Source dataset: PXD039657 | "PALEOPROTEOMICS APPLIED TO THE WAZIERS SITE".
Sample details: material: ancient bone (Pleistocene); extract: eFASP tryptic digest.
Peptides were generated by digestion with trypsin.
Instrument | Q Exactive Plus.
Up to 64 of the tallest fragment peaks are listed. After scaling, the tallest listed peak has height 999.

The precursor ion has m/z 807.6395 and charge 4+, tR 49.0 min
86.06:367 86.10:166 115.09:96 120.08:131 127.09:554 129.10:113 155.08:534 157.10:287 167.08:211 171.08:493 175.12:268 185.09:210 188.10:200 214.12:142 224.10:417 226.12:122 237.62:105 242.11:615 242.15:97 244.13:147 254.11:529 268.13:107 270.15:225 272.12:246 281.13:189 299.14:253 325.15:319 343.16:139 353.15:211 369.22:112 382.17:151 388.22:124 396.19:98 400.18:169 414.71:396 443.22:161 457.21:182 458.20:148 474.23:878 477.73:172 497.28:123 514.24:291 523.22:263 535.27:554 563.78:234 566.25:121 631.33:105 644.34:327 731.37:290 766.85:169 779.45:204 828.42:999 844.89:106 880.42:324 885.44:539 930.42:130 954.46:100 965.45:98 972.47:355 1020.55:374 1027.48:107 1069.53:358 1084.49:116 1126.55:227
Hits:
#1 GPSGPP(ox)GPDGNKGEP(ox)GVVGAP(ox)GTAGPSGPSGLP(ox)GER (confidence 60%)
#2 something else (confidence 40%)
Precursor neutral mass: 3226.529 Da
Annotation: {"175.12": "y_1", "474.23": "y_4", "237.62": "y_4++", "644.34": "y_6", "731.37": "y_7", "828.42": "y_8", "414.71": "y_8++", "885.44": "y_9", "443.22": "y_9++", "972.47": "y_10", "1069.53": "y_11", "535.27": "y_11++", "1126.55": "y_12", "563.78": "y_12++", "155.08": "b_2", "242.11": "b_3", "299.14": "b_4", "396.19": "b_5", "566.25": "b_7", "766.85": "b_17++", "844.89": "b_19++", "880.42": "b_20++", "965.45": "b_22++", "457.21": "y_4-NH3", "954.46": "y_10-H2O", "477.73": "y_10-H2O++", "224.10": "b_3-H2O", "281.13": "b_4-H2O", "127.09": "a_2", "214.12": "a_3", "129.10": "int GV-CO", "157.10": "int GV", "167.08": "int PS-H2O", "171.08": "int P(ox)G", "185.09": "int PS", "226.12": "int AGP", "254.11": "int P(ox)GT-H2O", "268.13": "int GPP(ox)", "270.15": "int P(ox)GV", "272.12": "int P(ox)GT", "325.15": "int GPP(ox)G", "343.16": "int AP(ox)GT", "369.22": "int P(ox)GVV", "400.18": "int P(ox)GTAG", "86.10": "imm(L/I)"}